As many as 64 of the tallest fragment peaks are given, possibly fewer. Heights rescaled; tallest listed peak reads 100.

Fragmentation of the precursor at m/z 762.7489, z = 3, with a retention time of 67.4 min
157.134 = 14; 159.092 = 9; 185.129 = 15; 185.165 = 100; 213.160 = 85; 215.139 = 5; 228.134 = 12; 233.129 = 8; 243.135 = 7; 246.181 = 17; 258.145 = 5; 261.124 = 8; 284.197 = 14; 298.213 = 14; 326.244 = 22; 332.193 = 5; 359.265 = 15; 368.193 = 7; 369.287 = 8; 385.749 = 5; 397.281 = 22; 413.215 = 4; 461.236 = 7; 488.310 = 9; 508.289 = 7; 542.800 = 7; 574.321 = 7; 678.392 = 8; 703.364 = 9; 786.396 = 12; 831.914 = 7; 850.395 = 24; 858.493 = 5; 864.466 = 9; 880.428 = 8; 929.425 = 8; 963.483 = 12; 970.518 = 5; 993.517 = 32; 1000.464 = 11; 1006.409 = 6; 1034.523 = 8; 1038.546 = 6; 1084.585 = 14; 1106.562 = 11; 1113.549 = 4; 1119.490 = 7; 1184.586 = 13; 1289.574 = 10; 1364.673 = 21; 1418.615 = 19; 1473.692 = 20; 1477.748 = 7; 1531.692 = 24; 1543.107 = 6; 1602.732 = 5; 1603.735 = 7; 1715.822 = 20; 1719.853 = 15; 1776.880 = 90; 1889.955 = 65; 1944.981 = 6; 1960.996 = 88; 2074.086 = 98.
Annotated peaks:
246.181: y2
359.265: y3
488.310: y4
858.493: y7
1106.562: y9
1364.673: y12
1477.748: y13
831.914: y15++
1719.853: y16
1776.880: y17
1889.955: y18
1960.996: y19
2074.086: y20
213.160: b2
326.244: b3
397.281: b4
880.428: y17-NH3++
185.165: a2
369.287: a4
157.134: IA-CO internal
185.129: IA internal
215.139: LE-CO internal
228.134: LGG internal
243.135: LE internal
284.197: VIA internal
298.213: IAL internal
Best hit: IVIALGGNALGNSPEEQLELVK with a sodium ion in place of a proton (+21.982 Da) (unlocalised)
How sure: 90%
Protein: Carbamate kinase (yqeA, A0A0B7GV03)
Measured neutral mass: 2285.225 Da

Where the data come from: The sample: organism: Treponema phagedenis; material: cell pellet. Proteolysis: trypsin. The instrument was Q Exactive.